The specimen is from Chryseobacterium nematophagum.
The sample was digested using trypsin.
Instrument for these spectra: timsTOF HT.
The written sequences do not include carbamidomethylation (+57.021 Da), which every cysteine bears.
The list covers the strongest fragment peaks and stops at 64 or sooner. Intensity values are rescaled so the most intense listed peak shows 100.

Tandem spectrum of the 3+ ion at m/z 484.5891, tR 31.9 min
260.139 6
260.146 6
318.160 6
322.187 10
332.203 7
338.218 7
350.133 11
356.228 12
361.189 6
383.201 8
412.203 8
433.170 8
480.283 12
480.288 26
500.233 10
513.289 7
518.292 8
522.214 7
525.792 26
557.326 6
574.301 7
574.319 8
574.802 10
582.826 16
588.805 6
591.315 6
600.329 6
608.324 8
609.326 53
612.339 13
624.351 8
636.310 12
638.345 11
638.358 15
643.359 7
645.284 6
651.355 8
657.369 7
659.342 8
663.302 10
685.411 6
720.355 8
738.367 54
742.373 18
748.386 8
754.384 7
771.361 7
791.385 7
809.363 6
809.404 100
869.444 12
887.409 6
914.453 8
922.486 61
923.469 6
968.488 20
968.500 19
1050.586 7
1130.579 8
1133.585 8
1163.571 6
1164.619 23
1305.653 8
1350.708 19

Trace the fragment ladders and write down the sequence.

Taking the precursor at m/z 484.5891 with its charge of 3+, we get a neutral mass of 1450.745 Da.

y series read C-terminus first; origin at water plus a proton (19.018):
y? 480.283: +461.265 = a stretch of undetermined residues
y? 609.326: +129.043 = E
y? 738.367: +129.041 = E
y? 809.404: +71.037 = A
y? 922.486: +113.082 = L/I
y? 1050.586: +128.100 = K
y? 1164.619: +114.033 = N
y? 1350.708: +186.089 = W
How far from the last y ion to MH+? 101.04 = T

Starting from a proton (1.007), the b series reads from the N-terminus:
b? 643.359: +642.352 = a stretch of undetermined residues
b? 1305.653: +662.294 = a stretch of undetermined residues
Subtracting water and the last b ion from MH+: 128.09 = K

Across the two ladders, b 1305.653 to the complement of y 480.283: 333.18 = a stretch of undetermined residues

Combined: TWNKLAEE(333.18 Da)K. These steps give only the mass of each gap. Read L as L or I.

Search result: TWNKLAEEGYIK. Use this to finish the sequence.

GYI weighs 333.169, for the gap of 333.18.
Whole peptide: calculated 1450.746 Da, measured 1450.745.

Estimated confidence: 0.99
Annotation: 260.139 is a2 | 322.187 is b5++ | 350.133 is int(EGY) | 356.228 is int(NKL) | 480.283 is y4 | 525.792 is y9++ | 574.301 is y10-NH3++ | 582.826 is y10++ | 591.315 is y5-H2O | 609.326 is y5 | 643.359 is b5 | 720.355 is y6-H2O | 738.367 is y6 | 791.385 is y7-H2O | 809.404 is y7 | 922.486 is y8 | 1050.586 is y9 | 1164.619 is y10 | 1305.653 is b11 | 1350.708 is y11